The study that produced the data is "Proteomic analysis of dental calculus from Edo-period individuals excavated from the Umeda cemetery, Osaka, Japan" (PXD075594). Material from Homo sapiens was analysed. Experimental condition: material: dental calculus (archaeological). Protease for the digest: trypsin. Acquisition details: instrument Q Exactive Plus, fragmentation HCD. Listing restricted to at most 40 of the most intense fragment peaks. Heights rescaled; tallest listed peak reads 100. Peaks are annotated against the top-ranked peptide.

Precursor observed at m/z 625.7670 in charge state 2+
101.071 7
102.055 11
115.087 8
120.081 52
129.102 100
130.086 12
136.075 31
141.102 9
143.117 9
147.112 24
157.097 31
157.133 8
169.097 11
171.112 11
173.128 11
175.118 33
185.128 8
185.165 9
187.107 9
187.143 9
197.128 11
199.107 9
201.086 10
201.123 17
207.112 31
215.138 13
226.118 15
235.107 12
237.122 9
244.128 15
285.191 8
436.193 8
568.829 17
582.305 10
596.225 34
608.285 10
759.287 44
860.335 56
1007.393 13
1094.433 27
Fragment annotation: 120.081 -> imm F; 129.102 -> a2; 136.075 -> imm Y; 157.097 -> b2; 169.097 -> internal VS-H2O; 175.118 -> y1; 187.107 -> internal VS; 207.112 -> internal SF-CO; 226.118 -> b3-H2O; 235.107 -> internal SF; 244.128 -> b3; 436.193 -> y3; 596.225 -> y4; 759.287 -> y5; 860.335 -> y6; 1007.393 -> y7; 1094.433 -> y8
Candidate sequences: {"GVSFTYC[Carbamidomethyl]C[Carbamidomethyl]TR": 0.99}
Chemical formula: C52H79N15O17S2; Calculated mass: 1249.5220 Da; Error: -2.0 ppm; Intensity explained: 68%; Source protein: Defensin alpha 4 (DEFA4, P12838); Protein's organism: Homo sapiens; Neutral mass: 1249.519 Da; Specificity: one end was not made by the enzyme; Stretches of unproven order: G1-V2, C8-T9